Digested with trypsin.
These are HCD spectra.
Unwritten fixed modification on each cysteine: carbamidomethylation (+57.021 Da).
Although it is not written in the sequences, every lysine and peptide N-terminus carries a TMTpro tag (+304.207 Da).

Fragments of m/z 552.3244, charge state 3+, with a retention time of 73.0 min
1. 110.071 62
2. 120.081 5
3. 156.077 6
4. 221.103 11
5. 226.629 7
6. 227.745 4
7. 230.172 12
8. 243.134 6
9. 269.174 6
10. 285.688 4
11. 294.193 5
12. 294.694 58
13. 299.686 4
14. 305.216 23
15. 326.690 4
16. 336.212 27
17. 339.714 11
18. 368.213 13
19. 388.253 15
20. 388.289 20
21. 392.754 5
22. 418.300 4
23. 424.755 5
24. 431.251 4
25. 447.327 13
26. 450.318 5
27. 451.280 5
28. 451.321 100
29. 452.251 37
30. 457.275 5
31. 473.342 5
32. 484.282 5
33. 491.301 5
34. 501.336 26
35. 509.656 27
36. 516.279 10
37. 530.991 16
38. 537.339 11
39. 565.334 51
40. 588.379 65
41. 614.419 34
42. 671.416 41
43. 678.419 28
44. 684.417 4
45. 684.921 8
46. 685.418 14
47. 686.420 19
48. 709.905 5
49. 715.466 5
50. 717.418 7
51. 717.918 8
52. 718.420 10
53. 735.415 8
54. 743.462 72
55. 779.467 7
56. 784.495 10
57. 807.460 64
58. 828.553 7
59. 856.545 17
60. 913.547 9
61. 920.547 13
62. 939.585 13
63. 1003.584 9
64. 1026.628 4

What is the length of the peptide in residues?
It has 8 residues.

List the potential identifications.
M(+15.99)ILEIM(+15.99)HK (99%)

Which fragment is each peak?
451.321  y1 +K
588.379  y2 +H
294.694  y2 2+
735.415  y3 +M(+15.99)
368.213  y3 2+
424.755  y4 2+ +I
452.251  b1 +M(+15.99)
565.334  b2 +I
678.419  b3 +L
807.460  b4 +E
920.547  b5 +I
671.416  y3-CH4SO
336.212  y3-CH4SO 2+
392.754  y4-CH4SO 2+
913.547  y5-CH4SO
1026.628  y6-CH4SO
501.336  b2-CH4SO
614.419  b3-CH4SO
743.462  b4-CH4SO
856.545  b5-CH4SO
1003.584  b6-CH4SO
537.339  a2
779.467  a4
530.991  prec-CH4SO 3+
243.134  LE internal
110.071  immonium H
305.216  whole tag

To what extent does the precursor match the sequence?
From the calculated m/z, 552.3220, an error of +4.3 ppm follows.

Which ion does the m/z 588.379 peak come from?
The ion y2 gives the peak at m/z 588.379; it corresponds to the last 2 residues (HK), charge 1+.

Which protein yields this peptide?
Insulin-like growth factor 2 mRNA-binding protein 1 (IGF2BP1, Q9NZI8), residues 259 to 266.